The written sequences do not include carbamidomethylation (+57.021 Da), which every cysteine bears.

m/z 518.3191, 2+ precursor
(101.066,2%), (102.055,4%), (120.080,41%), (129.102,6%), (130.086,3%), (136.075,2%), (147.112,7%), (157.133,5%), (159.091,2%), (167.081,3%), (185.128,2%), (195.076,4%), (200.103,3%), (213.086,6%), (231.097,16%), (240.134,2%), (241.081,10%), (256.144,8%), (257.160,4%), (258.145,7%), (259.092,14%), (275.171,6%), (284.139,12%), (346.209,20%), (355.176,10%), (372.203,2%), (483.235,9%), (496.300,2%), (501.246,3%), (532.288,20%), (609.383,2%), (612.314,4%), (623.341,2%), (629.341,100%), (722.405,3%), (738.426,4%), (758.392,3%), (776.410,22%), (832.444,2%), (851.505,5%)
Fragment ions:
* 102.055 = immonium E
* 157.133 = a2
* 185.128 = b2
* 496.300 = y4
* 609.383 = y5
* 738.426 = y6
* 851.505 = y7
ID: AIIEILAHR (prob. 90%)
Modifications: none | Formula: C47H82N14O12 | Calculated monoisotopic mass: 1034.6237 Da | Mass error: -0.0 ppm | Explained intensity: 6% | Backbone bonds with an ion: 4 of 8 | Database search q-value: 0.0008 | Precursor neutral mass: 1034.624 Da | Stretches of unproven order: A1-I2, L6-R9
Likely co-fragmented peptide: EEFPWAQK, charge 2, m/z 517.75; its peaks: y1 147.112, b2 259.092, y2 275.171, y3 346.209, y4 532.288, y5 629.341, y6 776.410

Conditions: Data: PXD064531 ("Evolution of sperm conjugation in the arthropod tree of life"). Sample conditions: organism: Cuerna striata; material: spermatostyles (pooled from several males); extract: SDS-PAGE gel slice, in-gel tryptic digest; fraction: gel slice 4. Proteolysis: trypsin. Mass spectrometer: Orbitrap Fusion Lumos.